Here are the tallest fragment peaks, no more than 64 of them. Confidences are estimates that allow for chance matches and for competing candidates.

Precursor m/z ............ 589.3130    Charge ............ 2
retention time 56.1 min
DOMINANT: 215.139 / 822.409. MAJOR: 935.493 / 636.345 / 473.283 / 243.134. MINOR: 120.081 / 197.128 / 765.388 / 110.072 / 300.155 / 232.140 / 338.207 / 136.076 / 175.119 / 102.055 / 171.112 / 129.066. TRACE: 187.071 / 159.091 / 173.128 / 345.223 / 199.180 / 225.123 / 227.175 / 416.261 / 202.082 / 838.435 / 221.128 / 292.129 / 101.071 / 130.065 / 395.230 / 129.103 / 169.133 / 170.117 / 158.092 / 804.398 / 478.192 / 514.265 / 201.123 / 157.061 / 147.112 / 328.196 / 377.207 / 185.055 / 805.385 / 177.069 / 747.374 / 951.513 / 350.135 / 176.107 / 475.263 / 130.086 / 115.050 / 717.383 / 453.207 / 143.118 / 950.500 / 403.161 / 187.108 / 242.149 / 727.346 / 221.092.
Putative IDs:
- EILGEYGAIGR: 0.99
Intensity explained: 78%; Backbone bonds with an ion: 9 of 10; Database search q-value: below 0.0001; Neutral mass: 1176.611 Da; Residues the ladder does not order: E1-I2
Explained peaks: {"215.139": "a2", "822.409": "y8", "935.493": "y9", "636.345": "y6", "473.283": "y5", "243.134": "b2", "765.388": "y7", "300.155": "internal LGE", "232.140": "y2", "338.207": "b3-H2O", "136.076": "Y immonium", "175.119": "y1", "102.055": "a1", "171.112": "internal LG", "129.066": "internal GA", "187.071": "internal GE", "345.223": "y3", "199.180": "internal IL-CO", "225.123": "b2-H2O", "227.175": "internal IL", "416.261": "y4", "292.129": "internal YGA", "101.071": "internal GA-CO", "395.230": "b4-H2O", "158.092": "y1-NH3", "804.398": "y8-H2O", "328.196": "y3-NH3", "805.385": "y8-NH3", "747.374": "y7-H2O", "350.135": "internal GEY", "143.118": "internal LG-CO", "242.149": "internal GAI", "221.092": "internal YG"}

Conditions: The analysed material came from Drosophila melanogaster. Digested with trypsin. Peptides were fragmented with HCD and the spectra were recorded on Q Exactive.